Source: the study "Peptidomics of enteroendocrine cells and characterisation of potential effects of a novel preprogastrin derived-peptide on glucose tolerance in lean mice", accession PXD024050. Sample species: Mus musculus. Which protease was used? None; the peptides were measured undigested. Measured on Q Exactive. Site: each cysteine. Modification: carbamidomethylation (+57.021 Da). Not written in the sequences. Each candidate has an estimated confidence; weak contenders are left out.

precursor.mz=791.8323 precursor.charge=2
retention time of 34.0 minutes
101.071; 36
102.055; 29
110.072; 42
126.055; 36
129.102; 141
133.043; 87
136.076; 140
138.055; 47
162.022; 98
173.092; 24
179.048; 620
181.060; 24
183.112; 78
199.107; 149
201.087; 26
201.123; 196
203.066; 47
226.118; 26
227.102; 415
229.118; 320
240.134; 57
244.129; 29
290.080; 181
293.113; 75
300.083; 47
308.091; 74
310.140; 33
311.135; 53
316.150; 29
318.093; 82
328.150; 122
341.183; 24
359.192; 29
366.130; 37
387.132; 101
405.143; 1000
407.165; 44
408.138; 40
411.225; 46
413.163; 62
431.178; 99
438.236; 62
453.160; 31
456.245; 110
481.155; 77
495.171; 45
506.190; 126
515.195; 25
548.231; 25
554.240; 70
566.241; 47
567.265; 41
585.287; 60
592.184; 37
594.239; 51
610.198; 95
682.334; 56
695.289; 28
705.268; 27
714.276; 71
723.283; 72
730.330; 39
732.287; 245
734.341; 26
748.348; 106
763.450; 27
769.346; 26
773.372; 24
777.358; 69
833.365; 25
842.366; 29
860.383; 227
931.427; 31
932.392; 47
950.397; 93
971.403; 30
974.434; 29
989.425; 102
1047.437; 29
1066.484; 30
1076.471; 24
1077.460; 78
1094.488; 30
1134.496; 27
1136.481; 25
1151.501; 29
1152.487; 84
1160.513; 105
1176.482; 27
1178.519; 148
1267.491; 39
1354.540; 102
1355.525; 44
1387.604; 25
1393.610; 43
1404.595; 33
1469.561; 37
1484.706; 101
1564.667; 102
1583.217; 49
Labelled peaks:
179.048 → y1
308.091 → y2
405.143 → y3
506.190 → y4
732.287 → y6
860.383 → y7
989.425 → y8
1152.487 → y9
1354.540 → y11
1469.561 → y12
229.118 → b2
316.150 → b3
431.178 → b4
594.239 → b5
723.283 → b6
1077.460 → b9
1178.519 → b10
290.080 → y2-H2O
387.132 → y3-H2O
714.276 → y6-H2O
842.366 → y7-H2O
971.403 → y8-H2O
413.163 → b4-H2O
705.268 → b6-H2O
833.365 → b7-H2O
1160.513 → b10-H2O
201.123 → a2
566.241 → a5
695.289 → a6
199.107 → TP internal
203.066 → DS internal
227.102 → PE internal
293.113 → YE internal
300.083 → DSD-H2O internal
310.140 → PET-H2O internal
318.093 → DSD internal
328.150 → PET internal
366.130 → SDY internal
408.138 → DYE internal
456.245 → KPET internal
481.155 → DSDY internal
495.171 → SDYE internal
102.055 → imm. E
133.043 → imm. C(cam)
136.076 → imm. Y
Potential peptides: {"IDSDYEKPETPEC": 0.99}
Mods: only the fixed ones | Theoretical neutral mass: 1581.6505 Da | Intensity explained: 70% | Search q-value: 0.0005 | Neutral mass: 1581.650 Da